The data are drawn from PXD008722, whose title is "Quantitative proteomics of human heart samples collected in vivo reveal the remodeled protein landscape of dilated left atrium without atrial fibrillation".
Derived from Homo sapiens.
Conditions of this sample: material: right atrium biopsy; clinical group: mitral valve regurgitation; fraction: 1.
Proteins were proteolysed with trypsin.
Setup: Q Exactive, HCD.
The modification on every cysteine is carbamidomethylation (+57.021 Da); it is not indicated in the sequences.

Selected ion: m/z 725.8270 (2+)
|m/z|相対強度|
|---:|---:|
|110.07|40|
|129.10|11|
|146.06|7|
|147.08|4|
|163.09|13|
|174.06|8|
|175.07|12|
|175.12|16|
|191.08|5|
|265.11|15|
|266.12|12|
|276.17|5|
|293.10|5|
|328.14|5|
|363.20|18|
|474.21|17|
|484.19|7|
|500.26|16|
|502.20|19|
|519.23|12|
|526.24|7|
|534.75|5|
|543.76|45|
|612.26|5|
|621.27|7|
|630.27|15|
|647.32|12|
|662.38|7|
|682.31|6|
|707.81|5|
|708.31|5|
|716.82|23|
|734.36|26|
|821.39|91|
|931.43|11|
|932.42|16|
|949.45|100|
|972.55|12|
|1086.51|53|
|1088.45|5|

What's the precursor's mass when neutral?
1449.639 Da, the result of (m/z minus 1.00728) times 2.

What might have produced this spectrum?
SSW[Trp->Kynurenin]HQSSFHSTR (90%)

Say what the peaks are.
- y8, 949.45
- y7, 821.39
- y9, 1086.51
- y9^2+, 543.76
- Imm-H, 110.07
- y6, 734.36
- precursor-H2O^2+, 716.82
- b4, 502.20
- y3, 363.20
- a4, 474.21
- y1, 175.12
- y8-NH3, 932.42
- y4, 500.26
- b5, 630.27
- b2, 175.07
- y5, 647.32
- int HQ, 266.12
- y8-H2O, 931.43
- b4-H2O, 484.19
- y11^2+, 682.31
- int W[Trp->Kynurenin]H, 328.14
- b5-H2O, 612.26
- y2, 276.17
- y9-H2O^2+, 534.75
- b9, 1088.45
- a2, 147.08